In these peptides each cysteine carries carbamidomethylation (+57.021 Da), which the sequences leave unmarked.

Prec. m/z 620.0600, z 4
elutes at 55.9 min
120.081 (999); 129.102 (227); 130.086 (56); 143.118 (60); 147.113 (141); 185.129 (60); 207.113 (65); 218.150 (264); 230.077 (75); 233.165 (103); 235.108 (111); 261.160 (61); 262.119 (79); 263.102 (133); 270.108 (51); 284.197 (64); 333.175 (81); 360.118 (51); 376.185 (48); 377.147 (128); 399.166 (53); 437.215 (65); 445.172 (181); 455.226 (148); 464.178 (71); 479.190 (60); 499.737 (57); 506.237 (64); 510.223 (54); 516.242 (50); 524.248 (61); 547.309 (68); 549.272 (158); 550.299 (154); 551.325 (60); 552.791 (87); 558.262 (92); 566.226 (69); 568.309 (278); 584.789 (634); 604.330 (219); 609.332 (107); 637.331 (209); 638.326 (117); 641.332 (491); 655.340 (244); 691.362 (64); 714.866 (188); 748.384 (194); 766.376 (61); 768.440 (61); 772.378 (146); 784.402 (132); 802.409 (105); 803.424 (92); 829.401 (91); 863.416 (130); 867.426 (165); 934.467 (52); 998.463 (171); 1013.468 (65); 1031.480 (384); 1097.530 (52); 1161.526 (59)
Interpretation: EGTGKISFNDFLAVMTQKM[+15.9949]SEK, 99%
Modified residues: oxidation on M19
Molecular formula: C107H173N27O36S2
Calculated monoisotopic mass: 2476.1978 Da
Mass error: +5.3 ppm
Share of listed intensity explained: 70%
Protein match: Centrin-1 (CETN1, Q12798)
Observed mass: 2476.211 Da
Residues whose order the peaks leave open: E1-F8, Q17-K18, M19-E21
Explained peaks: 120.081 is imm(F), 129.102 is y(1)-H2O, 130.086 is y(1)-NH3, 147.113 is y(1), 185.129 is internal LA, 207.113 is internal SF-CO, 230.077 is internal ND, 233.165 is internal FL-CO, 235.108 is internal SF, 261.160 is internal FL, 262.119 is internal FN, 263.102 is internal DF, 270.108 is b(3)-H2O, 284.197 is internal LAV, 376.185 is internal DFL, 377.147 is internal FND, 455.226 is b(5)-H2O, 464.178 is internal SFND, 499.737 is y(8)^2+, 510.223 is y(4), 516.242 is b(10)-H2O^2+, 549.272 is y(9)^2+, 552.791 is y(10)-CH4SO^2+, 568.309 is b(6)-H2O, 584.789 is y(10)^2+, 609.332 is y(11)-CH4SO^2+, 641.332 is y(11)^2+, 655.340 is b(7)-H2O, 714.866 is y(12)^2+, 766.376 is y(6), 772.378 is y(13)^2+, 802.409 is b(8)-H2O, 803.424 is y(7)-CH4SO, 829.401 is y(14)^2+, 867.426 is y(7), 934.467 is b(9), 998.463 is y(8), 1031.480 is b(10)-H2O, 1097.530 is y(9)

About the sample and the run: Sample: Homo sapiens. Proteolytic enzyme: trypsin. Fragmentation was carried out by HCD.